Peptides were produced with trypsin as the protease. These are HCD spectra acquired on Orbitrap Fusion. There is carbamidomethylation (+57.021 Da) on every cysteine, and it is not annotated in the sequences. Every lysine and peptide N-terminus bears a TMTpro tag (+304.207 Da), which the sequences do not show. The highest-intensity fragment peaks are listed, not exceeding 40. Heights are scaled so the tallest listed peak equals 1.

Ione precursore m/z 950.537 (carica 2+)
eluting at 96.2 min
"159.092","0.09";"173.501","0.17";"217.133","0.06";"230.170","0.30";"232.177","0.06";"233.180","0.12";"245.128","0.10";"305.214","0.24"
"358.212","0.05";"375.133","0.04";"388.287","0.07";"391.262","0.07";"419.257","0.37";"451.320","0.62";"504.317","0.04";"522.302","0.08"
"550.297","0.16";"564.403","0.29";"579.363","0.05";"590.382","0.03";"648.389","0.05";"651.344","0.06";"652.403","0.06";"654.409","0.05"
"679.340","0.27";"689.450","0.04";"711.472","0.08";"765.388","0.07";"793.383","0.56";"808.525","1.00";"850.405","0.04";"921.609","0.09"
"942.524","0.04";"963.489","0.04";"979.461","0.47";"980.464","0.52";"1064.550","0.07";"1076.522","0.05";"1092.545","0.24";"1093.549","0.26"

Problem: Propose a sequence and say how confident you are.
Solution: NMENWIPFLK, probability 0.99

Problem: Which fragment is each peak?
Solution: 808.525 (y4); 451.320 (y1); 793.383 (b4); 980.464 (b5 13C); 979.461 (b5); 419.257 (b1); 564.403 (y2); 679.340 (b3); 1093.549 (b6 13C); 1092.545 (b6); 305.214 (intact tag); 550.297 (b2); 245.128 (internal PF); 921.609 (y5); 159.092 (imm W); 711.472 (y3); 522.302 (a2); 1064.550 (a6); 765.388 (a4); 391.262 (a1); 651.344 (a3); 217.133 (internal PF-CO); 358.212 (internal IPF); 375.133 (internal MEN)

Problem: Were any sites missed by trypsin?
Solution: None were missed.

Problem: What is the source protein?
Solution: Bifunctional epoxide hydrolase 2 (Ephx2, P80299), residues 505 to 514.